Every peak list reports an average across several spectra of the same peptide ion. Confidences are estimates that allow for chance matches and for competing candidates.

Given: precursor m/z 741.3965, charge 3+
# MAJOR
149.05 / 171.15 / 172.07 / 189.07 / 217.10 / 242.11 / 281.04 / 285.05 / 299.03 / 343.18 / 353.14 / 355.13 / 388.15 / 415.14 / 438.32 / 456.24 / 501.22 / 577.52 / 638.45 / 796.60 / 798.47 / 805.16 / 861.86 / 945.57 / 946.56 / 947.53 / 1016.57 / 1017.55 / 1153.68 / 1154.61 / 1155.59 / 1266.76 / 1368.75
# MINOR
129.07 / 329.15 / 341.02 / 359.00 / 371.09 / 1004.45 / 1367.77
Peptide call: SEGNIIQLTIHAFC[Carbamidomethyl]PVLGPR - 0.99
Mods: carbamidomethylation on C14
Molecular formula: C99H160N28O28S
Calculated mass: 2221.1678 Da
Explained intensity: 58%
Assigned peaks: 189.07 a2, 217.10 b2, 329.15 y3, 371.09 b4-NH3, 388.15 b4, 501.22 b5, 577.52 y10 2+, 638.45 y6, 798.47 y7, 805.16 y14 2+, 861.86 y15 2+, 945.57 y8, 1016.57 y9, 1017.55 y9 13C, 1153.68 y10, 1154.61 y10 13C, 1266.76 y11, 1367.77 y12, 1368.75 y12 13C

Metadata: This sample is of Zea mays origin. Fragmentation: HCD. Fragment masses are of low resolution, good to about 0.5 m/z.